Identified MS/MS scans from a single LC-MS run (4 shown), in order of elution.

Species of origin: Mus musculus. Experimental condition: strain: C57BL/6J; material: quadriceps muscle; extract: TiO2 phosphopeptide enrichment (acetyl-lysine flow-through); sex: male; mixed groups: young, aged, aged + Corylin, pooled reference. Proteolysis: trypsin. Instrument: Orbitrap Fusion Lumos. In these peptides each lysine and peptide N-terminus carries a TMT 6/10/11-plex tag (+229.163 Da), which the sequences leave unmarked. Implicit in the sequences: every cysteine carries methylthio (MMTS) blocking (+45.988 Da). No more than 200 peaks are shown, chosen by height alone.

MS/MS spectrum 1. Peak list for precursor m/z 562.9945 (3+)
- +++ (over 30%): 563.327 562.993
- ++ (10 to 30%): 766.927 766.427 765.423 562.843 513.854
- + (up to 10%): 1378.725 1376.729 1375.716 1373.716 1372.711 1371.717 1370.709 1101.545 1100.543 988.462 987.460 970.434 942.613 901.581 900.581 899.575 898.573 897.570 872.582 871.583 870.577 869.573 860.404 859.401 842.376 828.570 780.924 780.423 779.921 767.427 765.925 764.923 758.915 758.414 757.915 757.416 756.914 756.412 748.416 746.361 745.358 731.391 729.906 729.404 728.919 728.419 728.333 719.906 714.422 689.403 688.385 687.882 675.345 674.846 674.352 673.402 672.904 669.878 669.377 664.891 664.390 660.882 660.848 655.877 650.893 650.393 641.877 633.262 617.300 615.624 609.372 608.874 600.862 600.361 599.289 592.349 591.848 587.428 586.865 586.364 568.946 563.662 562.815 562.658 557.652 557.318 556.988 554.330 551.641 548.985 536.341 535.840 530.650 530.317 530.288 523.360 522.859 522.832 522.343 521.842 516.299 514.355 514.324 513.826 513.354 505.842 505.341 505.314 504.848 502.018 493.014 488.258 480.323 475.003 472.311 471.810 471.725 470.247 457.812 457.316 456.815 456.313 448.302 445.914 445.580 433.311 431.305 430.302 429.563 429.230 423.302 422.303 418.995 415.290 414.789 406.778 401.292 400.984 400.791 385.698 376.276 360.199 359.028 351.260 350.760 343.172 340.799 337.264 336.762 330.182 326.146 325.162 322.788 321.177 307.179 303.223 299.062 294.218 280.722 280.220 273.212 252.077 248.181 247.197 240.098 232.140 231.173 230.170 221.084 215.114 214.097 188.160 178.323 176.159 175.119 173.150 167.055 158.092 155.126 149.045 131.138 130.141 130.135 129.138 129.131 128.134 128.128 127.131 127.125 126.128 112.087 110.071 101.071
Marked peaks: 175.119 [y_1+ +R], 232.140 [y_2+ +G], 360.199 [y_3+ +Q], 488.258 [y_4+ +Q], 617.300 [y_5+ +E], 745.358 [y_6+ +Q], 859.401 [y_7+ +N], 987.460 [y_8+ +Q], 1100.543 [y_9+ +I], 587.428 [b_1+ +K], 294.218 [b_1++], 350.760 [b_2++ +I], 828.570 [b_3+ +Q], 414.789 [b_3++], 942.613 [b_4+ +N], 471.810 [b_4++], 535.840 [b_5++ +Q], 600.361 [b_6++ +E], 664.390 [b_7++ +Q], 728.419 [b_8++ +Q], 158.092 [y_1-NH3+], 215.114 [y_2-NH3+], 343.172 [y_3-NH3+], 470.247 [y_4-H2O+], 599.289 [y_5-H2O+], 728.333 [y_6-NH3+], 842.376 [y_7-NH3+], 970.434 [y_8-NH3+], 591.848 [b_6-NH3++], 655.877 [b_7-NH3++], 719.906 [b_8-NH3++], 748.416 [b_9-NH3++], 556.988 [precursor-H2O+++], 557.318 [precursor-NH3+++], 562.993 [precursor+++], 101.071 [imm Q], 112.087 [imm R-NH3], 230.170 [cleaved tag], 126.128 [tag reporter], 127.125 [tag reporter], 127.131 [tag reporter], 128.128 [tag reporter], 128.134 [tag reporter], 129.131 [tag reporter], 129.138 [tag reporter], 130.135 [tag reporter], 130.141 [tag reporter], 131.138 [tag reporter], 231.173 [cleaved tag iso1], 351.260 [b_2++ iso1], 415.290 [b_3++ iso1], 472.311 [b_4++ iso1], 536.341 [b_5++ iso1], 557.652 [precursor-NH3+++ iso1], 563.327 [precursor+++ iso1], 563.662 [precursor+++ iso2], 592.349 [b_6-NH3++ iso1], 600.862 [b_6++ iso1], 664.891 [b_7++ iso1], 728.919 [b_8++ iso1], 746.361 [y_6+ iso1], 860.404 [y_7+ iso1], 988.462 [y_8+ iso1], 1101.545 [y_9+ iso1]
Putative peptide: KIQNQEQQGR (confidence 99%)
Modifications: only the fixed ones
Theoretical neutral mass: 1685.9579 Da
Organism: Mus musculus

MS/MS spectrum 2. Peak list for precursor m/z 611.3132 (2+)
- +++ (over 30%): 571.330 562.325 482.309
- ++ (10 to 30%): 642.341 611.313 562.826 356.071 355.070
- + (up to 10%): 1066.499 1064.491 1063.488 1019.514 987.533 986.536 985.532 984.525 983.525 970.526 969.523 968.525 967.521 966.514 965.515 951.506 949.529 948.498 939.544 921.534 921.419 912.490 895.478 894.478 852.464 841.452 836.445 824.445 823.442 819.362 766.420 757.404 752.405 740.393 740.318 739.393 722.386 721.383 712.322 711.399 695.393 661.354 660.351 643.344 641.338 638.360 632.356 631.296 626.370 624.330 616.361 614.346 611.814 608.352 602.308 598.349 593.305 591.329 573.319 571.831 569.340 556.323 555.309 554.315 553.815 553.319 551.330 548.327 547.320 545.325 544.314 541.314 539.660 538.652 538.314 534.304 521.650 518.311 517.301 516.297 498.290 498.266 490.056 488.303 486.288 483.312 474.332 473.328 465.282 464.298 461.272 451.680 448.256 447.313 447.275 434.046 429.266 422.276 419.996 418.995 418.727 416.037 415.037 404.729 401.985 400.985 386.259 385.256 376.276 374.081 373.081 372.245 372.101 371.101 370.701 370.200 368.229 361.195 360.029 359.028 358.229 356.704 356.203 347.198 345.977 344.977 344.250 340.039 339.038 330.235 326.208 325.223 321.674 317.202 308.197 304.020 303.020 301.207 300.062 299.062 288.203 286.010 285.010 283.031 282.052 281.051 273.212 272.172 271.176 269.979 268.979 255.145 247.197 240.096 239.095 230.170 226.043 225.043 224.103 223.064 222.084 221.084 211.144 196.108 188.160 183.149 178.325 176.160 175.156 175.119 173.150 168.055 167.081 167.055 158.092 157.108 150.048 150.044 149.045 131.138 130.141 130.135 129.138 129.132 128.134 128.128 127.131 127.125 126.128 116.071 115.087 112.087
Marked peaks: 175.119 [y_1+ +R], 288.203 [y_2+ +L], 385.256 [y_3+ +P], 482.309 [y_4+ +P], 921.419 [y_9+], 301.207 [b_1+ +A], 372.245 [b_2+ +A], 429.266 [b_3+ +G], 516.297 [b_4+ +S], 573.319 [b_5+ +G], 740.318 [b_6+ +S[Phospho]], 157.108 [y_1-H2O+], 158.092 [y_1-NH3+], 271.176 [y_2-NH3+], 368.229 [y_3-NH3+], 464.298 [y_4-H2O+], 465.282 [y_4-NH3+], 551.330 [y_5-H3PO4+], 631.296 [y_5-H2O+], 608.352 [y_6-H3PO4+], 752.405 [y_8-H3PO4+], 823.442 [y_9-H3PO4+], 498.290 [b_4-H2O+], 555.309 [b_5-H2O+], 642.341 [b_6-H3PO4+], 739.393 [b_7-H3PO4+], 819.362 [b_7-H2O+], 836.445 [b_8-H3PO4+], 949.529 [b_9-H3PO4+], 273.212 [a_1+], 344.250 [a_2+], 488.303 [a_4+], 545.325 [a_5+], 712.322 [a_6+], 562.325 [precursor-H3PO4++], 602.308 [precursor-H2O++], 611.313 [precursor++], 183.149 [int. PL-CO], 211.144 [int. PL], 308.197 [int. PPL], 112.087 [imm R-NH3], 230.170 [cleaved tag], 126.128 [tag reporter], 127.125 [tag reporter], 127.131 [tag reporter], 128.128 [tag reporter], 128.134 [tag reporter], 129.132 [tag reporter], 129.138 [tag reporter], 130.135 [tag reporter], 130.141 [tag reporter], 131.138 [tag reporter], 386.259 [y_3+ iso1], 483.312 [y_4+ iso1], 517.301 [b_4+ iso1], 562.826 [precursor-H3PO4++ iso1], 611.814 [precursor++ iso1], 643.344 [b_6-H3PO4+ iso1], 740.393 [b_7-H3PO4+ iso1], 824.445 [y_9-H3PO4+ iso1]
Putative peptide: AAGSGS[Phospho]PPLR (confidence 98%)
Modifications: phosphorylation on S6
Theoretical neutral mass: 1220.6117 Da
Organism: Mus musculus

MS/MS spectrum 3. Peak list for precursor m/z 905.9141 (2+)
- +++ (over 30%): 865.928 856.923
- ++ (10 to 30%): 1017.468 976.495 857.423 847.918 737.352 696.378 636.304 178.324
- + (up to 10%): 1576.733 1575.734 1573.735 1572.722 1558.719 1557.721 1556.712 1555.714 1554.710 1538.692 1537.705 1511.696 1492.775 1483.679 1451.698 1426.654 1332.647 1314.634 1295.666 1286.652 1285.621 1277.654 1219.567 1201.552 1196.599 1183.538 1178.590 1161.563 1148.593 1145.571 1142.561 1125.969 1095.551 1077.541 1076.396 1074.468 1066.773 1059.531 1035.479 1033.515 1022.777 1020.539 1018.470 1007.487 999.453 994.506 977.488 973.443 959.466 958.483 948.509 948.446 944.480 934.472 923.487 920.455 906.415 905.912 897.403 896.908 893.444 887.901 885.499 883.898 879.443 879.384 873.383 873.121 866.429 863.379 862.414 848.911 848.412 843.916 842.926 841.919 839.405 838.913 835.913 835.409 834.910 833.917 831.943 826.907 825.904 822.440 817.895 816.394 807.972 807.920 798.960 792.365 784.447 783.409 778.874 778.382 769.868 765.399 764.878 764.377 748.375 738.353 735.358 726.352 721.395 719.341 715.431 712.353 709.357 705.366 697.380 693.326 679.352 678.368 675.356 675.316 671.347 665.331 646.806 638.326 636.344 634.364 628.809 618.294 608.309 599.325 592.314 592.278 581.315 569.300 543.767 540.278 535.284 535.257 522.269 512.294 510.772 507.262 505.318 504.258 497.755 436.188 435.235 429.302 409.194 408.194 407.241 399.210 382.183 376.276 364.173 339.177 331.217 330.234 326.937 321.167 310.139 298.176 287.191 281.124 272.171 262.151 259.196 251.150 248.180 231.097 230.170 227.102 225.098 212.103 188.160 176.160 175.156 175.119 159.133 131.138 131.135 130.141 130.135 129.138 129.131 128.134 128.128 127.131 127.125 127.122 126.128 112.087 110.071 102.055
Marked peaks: 175.119 [y_1+ +R], 262.151 [y_2+ +S], 399.210 [y_3+ +H], 512.294 [y_4+ +L], 599.325 [y_5+ +S], 696.378 [y_6+ +P], 863.379 [y_7+ +S[Phospho]], 1074.468 [y_9+ +PN], 287.191 [b_1+ +G], 436.188 [b_2+ +C], 535.257 [b_3+ +V], 636.304 [b_4+ +T], 737.352 [b_5+ +T], 948.446 [b_7+ +PN], 382.183 [y_3-NH3+], 581.315 [y_5-H2O+], 678.368 [y_6-H2O+], 679.352 [y_6-NH3+], 765.399 [y_7-H3PO4+], 879.443 [y_8-H3PO4+], 976.495 [y_9-H3PO4+], 1077.541 [y_10-H3PO4+], 1178.590 [y_11-H3PO4+], 1277.654 [y_12-H3PO4+], 1426.654 [y_13-H3PO4+], 618.294 [b_4-H2O+], 719.341 [b_5-H2O+], 816.394 [b_6-H2O+], 1017.468 [b_8-H3PO4+], 1201.552 [b_10-H3PO4+], 1314.634 [b_11-H3PO4+], 1451.698 [b_12-H3PO4+], 726.352 [b_12-H3PO4++], 769.868 [b_13-H3PO4++], 259.196 [a_1+], 408.194 [a_2+], 507.262 [a_3+], 608.309 [a_4+], 709.357 [a_5+], 920.455 [a_7+], 856.923 [precursor-H3PO4++], 896.908 [precursor-H2O++], 905.912 [precursor++], 212.103 [int. PN], 225.098 [int. HS], 251.150 [int. LH], 298.176 [int. PSL], 435.235 [int. PSLH], 522.269 [int. PSLHS], 110.071 [imm H], 112.087 [imm R-NH3], 230.170 [cleaved tag], 126.128 [tag reporter], 127.122 [tag reporter], 127.125 [tag reporter], 127.131 [tag reporter], 128.128 [tag reporter], 128.134 [tag reporter], 129.131 [tag reporter], 129.138 [tag reporter], 130.135 [tag reporter], 130.141 [tag reporter], 131.135 [tag reporter], 131.138 [tag reporter], 409.194 [a_2+ iso1], 697.380 [y_6+ iso1], 738.353 [b_5+ iso1], 857.423 [precursor-H3PO4++ iso1], 897.403 [precursor-H2O++ iso1], 906.415 [precursor++ iso1], 1018.470 [b_8-H3PO4+ iso1]
Putative peptide: GCVTTPNS[Phospho]PSLHSR (confidence 98%)
Modifications: phosphorylation on S8
Theoretical neutral mass: 1809.8106 Da
Organism: Mus musculus

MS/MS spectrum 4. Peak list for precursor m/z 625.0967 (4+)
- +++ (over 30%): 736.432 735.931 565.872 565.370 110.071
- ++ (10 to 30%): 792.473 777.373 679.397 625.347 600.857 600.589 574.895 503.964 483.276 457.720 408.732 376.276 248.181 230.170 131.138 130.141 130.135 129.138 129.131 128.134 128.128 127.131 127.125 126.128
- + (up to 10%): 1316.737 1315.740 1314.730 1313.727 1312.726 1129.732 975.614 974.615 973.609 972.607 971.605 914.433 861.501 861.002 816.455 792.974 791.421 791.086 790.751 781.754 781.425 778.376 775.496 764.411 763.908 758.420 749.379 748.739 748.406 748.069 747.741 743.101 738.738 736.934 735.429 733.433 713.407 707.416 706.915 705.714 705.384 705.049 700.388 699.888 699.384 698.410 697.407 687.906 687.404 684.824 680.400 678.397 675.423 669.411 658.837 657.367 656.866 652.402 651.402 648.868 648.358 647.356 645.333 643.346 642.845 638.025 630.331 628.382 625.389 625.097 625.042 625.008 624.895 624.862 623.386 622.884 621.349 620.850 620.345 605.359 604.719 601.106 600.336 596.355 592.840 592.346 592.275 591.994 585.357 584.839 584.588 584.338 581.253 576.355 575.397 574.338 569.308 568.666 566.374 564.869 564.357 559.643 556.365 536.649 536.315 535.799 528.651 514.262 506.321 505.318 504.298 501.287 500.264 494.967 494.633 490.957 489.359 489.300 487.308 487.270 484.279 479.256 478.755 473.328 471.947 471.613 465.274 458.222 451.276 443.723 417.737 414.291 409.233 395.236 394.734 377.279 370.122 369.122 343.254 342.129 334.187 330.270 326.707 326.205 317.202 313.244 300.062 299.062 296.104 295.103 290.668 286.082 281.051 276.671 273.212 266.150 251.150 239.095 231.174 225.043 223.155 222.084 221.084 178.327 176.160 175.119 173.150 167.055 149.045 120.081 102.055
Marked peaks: 376.276 [y_1+ +K], 505.318 [y_2+ +E], 576.355 [y_3+ +A], 675.423 [y_4+ +V], 1129.732 [y_6+ +PK], 565.370 [y_6++], 622.884 [y_7++ +D], 687.404 [y_8++ +E], 735.931 [y_9++ +P], 490.957 [y_9+++], 792.473 [y_10++ +L], 528.651 [y_10+++], 861.002 [y_11++ +H], 574.338 [y_11+++], 317.202 [b_1+ +S], 581.253 [b_3+ +PS[Phospho]], 777.373 [b_5+ +PV], 914.433 [b_6+ +H], 457.720 [b_6++], 514.262 [b_7++ +L], 684.824 [b_10++ +PED], 487.308 [y_2-H2O+], 556.365 [y_6-H2O++], 678.397 [y_8-H2O++], 483.276 [b_3-H3PO4+], 679.397 [b_5-H3PO4+], 816.455 [b_6-H3PO4+], 408.732 [b_6-H3PO4++], 465.274 [b_7-H3PO4++], 749.379 [a_5+], 625.097 [precursor++++], 223.155 [int. HL-CO], 251.150 [int. HL], 334.187 [int. PVH], 342.129 [int. PED], 669.411 [int. DPKV], 699.384 [int. EDPK], 102.055 [imm E], 110.071 [imm H], 230.170 [cleaved tag], 126.128 [tag reporter], 127.125 [tag reporter], 127.131 [tag reporter], 128.128 [tag reporter], 128.134 [tag reporter], 129.131 [tag reporter], 129.138 [tag reporter], 130.135 [tag reporter], 130.141 [tag reporter], 131.138 [tag reporter], 231.174 [cleaved tag iso1], 377.279 [y_1+ iso1], 409.233 [b_6-H3PO4++ iso1], 458.222 [b_6++ iso1], 484.279 [b_3-H3PO4+ iso1], 506.321 [y_2+ iso1], 565.872 [y_6++ iso1], 566.374 [y_6++ iso2], 623.386 [y_7++ iso1], 680.400 [b_5-H3PO4+ iso1], 687.906 [y_8++ iso1], 700.388 [int. EDPK iso1], 736.432 [y_9++ iso1], 736.934 [y_9++ iso2], 778.376 [b_5+ iso1], 792.974 [y_10++ iso1], 861.501 [y_11++ iso1]
Putative peptide: SPS[Phospho]PVHLPEDPKVAEK (confidence 98%)
Modifications: phosphorylation on S3
Theoretical neutral mass: 2496.3598 Da
Organism: Mus musculus